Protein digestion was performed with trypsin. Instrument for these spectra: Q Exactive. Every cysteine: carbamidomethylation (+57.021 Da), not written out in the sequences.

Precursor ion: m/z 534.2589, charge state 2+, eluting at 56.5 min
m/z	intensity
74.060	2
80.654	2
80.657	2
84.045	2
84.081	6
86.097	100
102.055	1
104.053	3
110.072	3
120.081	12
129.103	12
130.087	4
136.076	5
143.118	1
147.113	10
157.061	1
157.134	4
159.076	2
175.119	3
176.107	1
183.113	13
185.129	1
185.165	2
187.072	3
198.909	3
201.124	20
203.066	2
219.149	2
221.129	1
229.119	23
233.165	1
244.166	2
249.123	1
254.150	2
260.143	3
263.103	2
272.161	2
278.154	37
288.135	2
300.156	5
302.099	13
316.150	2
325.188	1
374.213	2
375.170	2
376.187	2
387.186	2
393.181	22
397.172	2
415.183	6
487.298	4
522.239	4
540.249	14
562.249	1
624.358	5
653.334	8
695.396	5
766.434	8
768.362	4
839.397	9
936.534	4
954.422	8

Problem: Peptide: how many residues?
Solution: The peptide has 9 residues.

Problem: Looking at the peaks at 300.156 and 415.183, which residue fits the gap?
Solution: The match is aspartate (D): gap 115.027, residue mass 115.027.

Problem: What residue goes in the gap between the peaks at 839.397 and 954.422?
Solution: Taking the difference yields 115.025, in agreement with aspartate (D), residue mass 115.027.

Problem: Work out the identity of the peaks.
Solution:
- 84.081: imm K-NH3
- 86.097: imm L/I
- 104.053: imm M
- 120.081: imm F
- 129.103: y1-H2O+
- 130.087: y1-NH3+
- 147.113: y1+
- 159.076: int DA-CO
- 187.072: int DA
- 201.124: a2+
- 229.119: b2+
- 260.143: y2-H2O+
- 263.103: int FN(+0.98)
- 272.161: a3+
- 278.154: y2+
- 300.156: b3+
- 302.099: int DAD
- 375.170: y3-H2O+
- 376.187: int DIF
- 387.186: a4+
- 393.181: y3+
- 397.172: b4-H2O+
- 415.183: b4+
- 522.239: y4-H2O+
- 540.249: y4+
- 653.334: y5+
- 768.362: y6+
- 839.397: y7+
- 954.422: y8+

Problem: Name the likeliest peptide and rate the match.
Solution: LDADIFN(+0.98)MK (99%)

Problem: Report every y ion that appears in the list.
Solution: y1, y2, y3, y4, y5, y6, y7 and y8.

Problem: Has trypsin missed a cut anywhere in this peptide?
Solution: Count: 0.